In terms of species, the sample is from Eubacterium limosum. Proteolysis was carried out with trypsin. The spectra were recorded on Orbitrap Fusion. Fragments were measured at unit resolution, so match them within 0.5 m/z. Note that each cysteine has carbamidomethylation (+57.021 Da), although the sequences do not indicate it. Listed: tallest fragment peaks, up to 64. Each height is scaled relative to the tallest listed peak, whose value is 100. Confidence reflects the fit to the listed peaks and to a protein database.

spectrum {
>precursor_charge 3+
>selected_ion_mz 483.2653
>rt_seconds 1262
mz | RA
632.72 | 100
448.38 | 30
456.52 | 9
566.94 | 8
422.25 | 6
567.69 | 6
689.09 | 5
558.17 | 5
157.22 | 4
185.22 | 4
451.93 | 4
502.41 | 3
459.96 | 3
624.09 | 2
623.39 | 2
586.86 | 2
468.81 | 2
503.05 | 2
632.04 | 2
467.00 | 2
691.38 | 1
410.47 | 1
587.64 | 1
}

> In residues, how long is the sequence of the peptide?
13 amino acid residues.

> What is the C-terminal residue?
Lysine [K].

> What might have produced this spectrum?
- ALMEALKSDDVKK | 99%

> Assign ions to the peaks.
a2 157.22 | b2 185.22 | y9²⁺ 502.41 | y10²⁺ 566.94 | y11-H2O²⁺ 623.39 | y11²⁺ 632.72 | y12²⁺ 689.09 | y6 691.38

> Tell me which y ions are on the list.
y6, y9, y10, y11 and y12.

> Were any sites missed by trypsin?
The chain stayed uncut after K7 and K12, which makes 2.